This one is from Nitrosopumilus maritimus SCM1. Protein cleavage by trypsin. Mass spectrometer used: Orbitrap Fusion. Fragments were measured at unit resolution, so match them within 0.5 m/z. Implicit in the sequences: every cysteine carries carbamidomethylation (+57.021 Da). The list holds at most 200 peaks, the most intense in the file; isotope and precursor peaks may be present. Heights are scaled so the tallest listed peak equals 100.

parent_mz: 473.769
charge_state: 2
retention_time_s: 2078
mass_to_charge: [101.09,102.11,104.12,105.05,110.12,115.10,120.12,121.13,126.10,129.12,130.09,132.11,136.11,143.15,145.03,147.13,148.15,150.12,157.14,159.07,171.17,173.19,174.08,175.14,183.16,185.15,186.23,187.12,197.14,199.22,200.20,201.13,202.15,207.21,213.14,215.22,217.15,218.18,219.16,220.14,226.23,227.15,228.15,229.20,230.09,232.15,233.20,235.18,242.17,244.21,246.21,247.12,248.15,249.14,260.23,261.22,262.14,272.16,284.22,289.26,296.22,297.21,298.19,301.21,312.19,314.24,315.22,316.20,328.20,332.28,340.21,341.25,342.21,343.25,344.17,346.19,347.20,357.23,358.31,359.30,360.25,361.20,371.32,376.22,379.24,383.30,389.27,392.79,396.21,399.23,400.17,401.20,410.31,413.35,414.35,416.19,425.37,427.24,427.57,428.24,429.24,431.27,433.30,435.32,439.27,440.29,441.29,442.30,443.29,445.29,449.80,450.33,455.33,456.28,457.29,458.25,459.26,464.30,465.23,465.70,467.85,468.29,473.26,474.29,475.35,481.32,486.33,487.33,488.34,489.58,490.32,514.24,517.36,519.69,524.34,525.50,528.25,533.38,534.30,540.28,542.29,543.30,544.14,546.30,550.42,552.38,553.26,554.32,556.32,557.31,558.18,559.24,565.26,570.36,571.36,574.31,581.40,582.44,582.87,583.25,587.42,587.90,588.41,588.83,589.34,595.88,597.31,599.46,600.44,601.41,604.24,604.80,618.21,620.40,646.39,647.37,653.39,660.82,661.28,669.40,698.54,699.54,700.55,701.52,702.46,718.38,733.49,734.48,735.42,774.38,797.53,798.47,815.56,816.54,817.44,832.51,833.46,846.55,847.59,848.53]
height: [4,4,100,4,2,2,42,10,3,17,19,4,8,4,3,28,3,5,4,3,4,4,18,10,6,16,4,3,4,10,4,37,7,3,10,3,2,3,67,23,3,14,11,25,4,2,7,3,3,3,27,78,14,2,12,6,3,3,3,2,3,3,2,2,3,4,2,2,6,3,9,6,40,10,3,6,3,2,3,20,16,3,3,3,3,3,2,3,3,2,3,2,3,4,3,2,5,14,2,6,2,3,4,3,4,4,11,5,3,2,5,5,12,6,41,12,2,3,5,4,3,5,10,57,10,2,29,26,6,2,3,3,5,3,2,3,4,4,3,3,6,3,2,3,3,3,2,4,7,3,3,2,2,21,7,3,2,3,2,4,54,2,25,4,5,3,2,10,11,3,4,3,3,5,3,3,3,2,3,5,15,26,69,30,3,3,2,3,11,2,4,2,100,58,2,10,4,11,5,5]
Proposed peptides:
1. MDIIDIVK: near certain
Elemental formula: C42H75N9O13S
Calculated mass: 945.5205 Da
Matched intensity: 35%
Bonds covered: 6 of 7
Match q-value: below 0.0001
Protein match: DSBA oxidoreductase (Nmar_1670, A9A1Q1)
Residues: 1-8
Taxon: Nitrosopumilus maritimus
Precursor neutral mass: 945.523 Da
Order not shown by the fragments: I4-D5
Interpreted peaks: y1-H2O = 129.12 | y1-NH3 = 130.09 | y1 = 147.13 | a2 = 219.16 | y2-NH3 or b2-H2O = 229.20 | y2 = 246.21 | b2 = 247.12 | b3-H2O = 342.21 | y3 = 359.30 | b4-H2O = 455.33 | y5-NH3 or b5-H2O = 570.36 | y5 = 587.42 | y6 = 700.55 | y6+i = 701.52 | y7 = 815.56 | y7+i = 816.54